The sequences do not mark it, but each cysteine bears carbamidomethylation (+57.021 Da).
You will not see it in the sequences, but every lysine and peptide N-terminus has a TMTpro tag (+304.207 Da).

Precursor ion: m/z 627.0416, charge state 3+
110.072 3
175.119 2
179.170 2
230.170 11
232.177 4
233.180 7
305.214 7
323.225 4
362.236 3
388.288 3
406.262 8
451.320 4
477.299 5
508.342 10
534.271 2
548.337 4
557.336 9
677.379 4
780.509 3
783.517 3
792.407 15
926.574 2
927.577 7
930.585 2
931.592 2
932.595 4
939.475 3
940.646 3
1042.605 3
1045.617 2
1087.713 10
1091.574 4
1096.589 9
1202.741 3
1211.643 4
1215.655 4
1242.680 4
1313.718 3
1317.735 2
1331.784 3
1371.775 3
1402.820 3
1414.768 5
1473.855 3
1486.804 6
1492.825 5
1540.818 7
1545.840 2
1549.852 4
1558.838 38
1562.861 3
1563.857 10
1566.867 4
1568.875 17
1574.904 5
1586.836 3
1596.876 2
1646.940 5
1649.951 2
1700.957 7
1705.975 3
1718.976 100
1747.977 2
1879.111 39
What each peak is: y(1) +K 451.320; y(2) +G 508.342; y(3) +K 940.646; y(4) +F 1087.713; y(5) +D 1202.741; y(6) +E 1331.784; y(7) +A 1402.820; y(8) +A 1473.855; b(1) +T 406.262; b(2) +A 477.299; b(3) +A 548.337; b(4) +E 677.379; b(5) +D 792.407; b(6) +F 939.475; b(7) +K 1371.775; precursor 1879.111; tag ion 305.214
Best hit: TAAEDFKGK (99%)
Modifications: only the fixed ones
Chemical formula: C66[13C]21H142N14[15N]6O24
Theoretical neutral mass: 1878.1032 Da
Error: -0.1 ppm
Intensity explained: 27%

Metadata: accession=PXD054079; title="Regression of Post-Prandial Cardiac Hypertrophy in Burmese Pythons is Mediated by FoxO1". In terms of species, the sample is from Python bivittatus. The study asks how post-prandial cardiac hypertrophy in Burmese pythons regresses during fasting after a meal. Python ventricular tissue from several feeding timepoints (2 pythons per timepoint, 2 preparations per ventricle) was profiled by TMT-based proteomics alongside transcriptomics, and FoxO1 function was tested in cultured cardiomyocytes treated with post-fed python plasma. The sample: material: heart ventricle tissue; mixed: pooled feeding timepoints (TMT multiplex). The peptides result from digestion with trypsin. Instrument for these spectra: Q Exactive HF-X. Charge deconvolution was applied to those fragments whose charge was readable.